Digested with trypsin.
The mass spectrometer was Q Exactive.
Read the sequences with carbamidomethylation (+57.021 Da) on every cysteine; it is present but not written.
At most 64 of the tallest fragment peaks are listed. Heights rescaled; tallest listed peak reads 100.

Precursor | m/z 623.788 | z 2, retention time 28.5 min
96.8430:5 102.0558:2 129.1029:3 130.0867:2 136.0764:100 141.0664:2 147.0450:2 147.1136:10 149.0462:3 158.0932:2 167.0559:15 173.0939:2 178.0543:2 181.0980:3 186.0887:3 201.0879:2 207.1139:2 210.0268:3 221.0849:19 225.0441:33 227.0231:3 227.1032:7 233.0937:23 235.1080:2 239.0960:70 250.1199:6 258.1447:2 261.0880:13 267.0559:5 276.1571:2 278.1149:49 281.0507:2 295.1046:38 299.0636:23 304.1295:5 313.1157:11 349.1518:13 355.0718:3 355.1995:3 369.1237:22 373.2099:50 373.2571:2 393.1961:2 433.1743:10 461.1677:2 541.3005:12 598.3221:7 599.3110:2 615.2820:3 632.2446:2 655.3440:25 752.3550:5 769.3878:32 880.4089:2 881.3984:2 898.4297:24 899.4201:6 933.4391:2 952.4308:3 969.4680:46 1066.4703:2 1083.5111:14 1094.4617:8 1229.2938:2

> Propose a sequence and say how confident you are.
- YNAENGGPAPEK	0.99

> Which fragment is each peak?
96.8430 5 unknown
102.0558 2 immonium E
129.1029 3 y1-H2O
130.0867 2 y1-NH3
136.0764 100 immonium Y
141.0664 2 unknown
147.0450 2 unknown
147.1136 10 y1
149.0462 3 unknown
158.0932 2 int NA-CO
167.0559 15 unknown
173.0939 2 int AE-CO
178.0543 2 unknown
181.0980 3 unknown
186.0887 3 int NA
201.0879 2 int AE
207.1139 2 unknown
210.0268 3 unknown
221.0849 19 unknown
225.0441 33 unknown
227.0231 3 unknown
227.1032 7 int PE
233.0937 23 unknown
235.1080 2 unknown
239.0960 70 unknown
250.1199 6 a2
258.1447 2 y2-H2O
261.0880 13 b2-NH3
267.0559 5 unknown
276.1571 2 y2
278.1149 49 b2
281.0507 2 unknown
295.1046 38 unknown
299.0636 23 unknown
304.1295 5 unknown
313.1157 11 unknown
349.1518 13 b3
355.0718 3 unknown
355.1995 3 y3-H2O
369.1237 22 unknown
373.2099 50 y3
373.2571 2 unknown
393.1961 2 unknown
433.1743 10 unknown
461.1677 2 b4-NH3
541.3005 12 y5
598.3221 7 y6
599.3110 2 unknown
615.2820 3 parent-NH3^2+
632.2446 2 unknown
655.3440 25 y7
752.3550 5 y8-NH3
769.3878 32 y8
880.4089 2 unknown
881.3984 2 y9-NH3
898.4297 24 y9
899.4201 6 unknown
933.4391 2 unknown
952.4308 3 unknown
969.4680 46 y10
1066.4703 2 unknown
1083.5111 14 y11
1094.4617 8 unknown
1229.2938 2 unknown

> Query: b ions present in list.
b2 and b3.

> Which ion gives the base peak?
Identity of m/z 136.0764: immonium Y - the immonium ion of tyrosine.

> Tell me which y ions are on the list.
y1, y2, y3, y5, y6, y7, y8, y9, y10 and y11.